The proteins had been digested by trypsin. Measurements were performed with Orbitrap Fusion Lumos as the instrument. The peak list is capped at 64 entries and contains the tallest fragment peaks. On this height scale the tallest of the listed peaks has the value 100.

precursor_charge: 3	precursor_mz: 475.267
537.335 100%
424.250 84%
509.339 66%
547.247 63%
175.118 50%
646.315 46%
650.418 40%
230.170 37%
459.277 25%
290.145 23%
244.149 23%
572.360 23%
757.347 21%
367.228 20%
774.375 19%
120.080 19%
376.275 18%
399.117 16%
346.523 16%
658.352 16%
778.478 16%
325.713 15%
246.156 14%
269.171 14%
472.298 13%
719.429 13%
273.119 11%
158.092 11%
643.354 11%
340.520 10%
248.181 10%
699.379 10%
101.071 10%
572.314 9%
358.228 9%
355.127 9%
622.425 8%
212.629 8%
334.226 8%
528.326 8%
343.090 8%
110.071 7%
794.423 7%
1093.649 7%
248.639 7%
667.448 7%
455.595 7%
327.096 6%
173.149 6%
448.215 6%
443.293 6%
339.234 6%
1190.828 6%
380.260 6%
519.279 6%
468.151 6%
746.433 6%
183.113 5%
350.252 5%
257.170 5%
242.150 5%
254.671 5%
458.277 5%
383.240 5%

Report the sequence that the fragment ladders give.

A neutral mass of 1422.779 Da follows from the precursor at m/z 475.267 with charge 3+.

y ions read from the C-terminal end; the starting point is water plus a proton (19.018):
y1 175.118: +156.100 = R
y2 290.145: +115.027 = D
y? 547.247: +257.102 = a mass that would fit A + W, or E + Q
y? 646.315: +99.068 = V
y? 774.375: +128.060 = Q
Subtract the last y ion from the whole peptide (MH+): 649.41 = an unresolved gap

b series, read from the N-terminus, starting from a proton (1.007):
b1 367.228: +366.221 = H with the terminal +229.16
b2 424.250: +57.022 = G
b3 537.335: +113.085 = L/I
b4 650.418: +113.083 = L/I
b5 778.478: +128.060 = Q

The steps fix [+229.1629]-HGLLQV<gap 257.102>DR, where a mass stands for residues that they leave open. Leu and Ile weigh the same, so both are written L.

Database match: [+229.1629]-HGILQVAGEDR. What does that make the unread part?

Gap 257.102 -> AGE (257.101)
Whole peptide: calculated 1422.778 Da, measured 1422.779.

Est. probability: 99%
Peaks accounted for: 537.335 is b3, 424.250 is b2, 509.339 is a3, 547.247 is y5, 175.118 is y1, 646.315 is y6, 650.418 is b4, 230.170 is intact tag, 290.145 is y2, 757.347 is y7-17, 367.228 is b1, 774.375 is y7, 778.478 is b5, 325.713 is b4^2, 269.171 is b3^2, 273.119 is y2-17, 158.092 is y1-17, 101.071 is imm Q, 622.425 is a4, 212.629 is b2^2, 110.071 is imm H, 339.234 is a1, 242.150 is int. LQ